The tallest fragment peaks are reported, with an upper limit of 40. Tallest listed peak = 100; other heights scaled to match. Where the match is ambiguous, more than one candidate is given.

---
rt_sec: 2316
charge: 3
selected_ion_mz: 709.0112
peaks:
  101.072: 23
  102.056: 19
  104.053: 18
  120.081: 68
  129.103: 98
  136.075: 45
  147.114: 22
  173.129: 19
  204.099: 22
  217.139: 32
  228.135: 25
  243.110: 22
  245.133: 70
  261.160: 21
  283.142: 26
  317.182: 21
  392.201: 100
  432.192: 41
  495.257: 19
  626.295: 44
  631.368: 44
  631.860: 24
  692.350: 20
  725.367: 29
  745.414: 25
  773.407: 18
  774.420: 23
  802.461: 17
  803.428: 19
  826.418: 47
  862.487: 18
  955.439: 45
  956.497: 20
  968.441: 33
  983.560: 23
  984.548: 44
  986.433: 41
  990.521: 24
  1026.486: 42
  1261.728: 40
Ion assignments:
mz,ion
129.103,y1-H2O
826.418,y7
955.439,y8
136.075,immonium Y
626.295,y5
1026.486,y9
986.433,b8
968.441,b8-H2O
725.367,y6
147.114,y1
102.056,immonium E
495.257,y4
104.053,immonium M
Shortlist:
  YYKLDSESIAETVMNAYK | fairly confident
Modifications: none
Mass error: +1.5 ppm
Explained intensity: 37%
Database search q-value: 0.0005
From protein: Transketoloase, C terminal half (MMP1113, Q6LY78)
Position in protein: 294-311
Species: Methanococcus maripaludis
Neutral mass: 2124.012 Da

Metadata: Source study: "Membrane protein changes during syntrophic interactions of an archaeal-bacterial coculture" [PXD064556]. Species in the dataset: Nitratidesulfovibrio vulgaris str. Hildenborough and Methanococcus maripaludis S2. Recorded for this sample: treatment: monoculture; material: whole cells; medium: CCMA medium, anaerobic, 37 °C; time: stationary phase. The enzyme used for digestion was trypsin. The peptide ions were fragmented by HCD; the mass spectrometer was Orbitrap Exploris 480.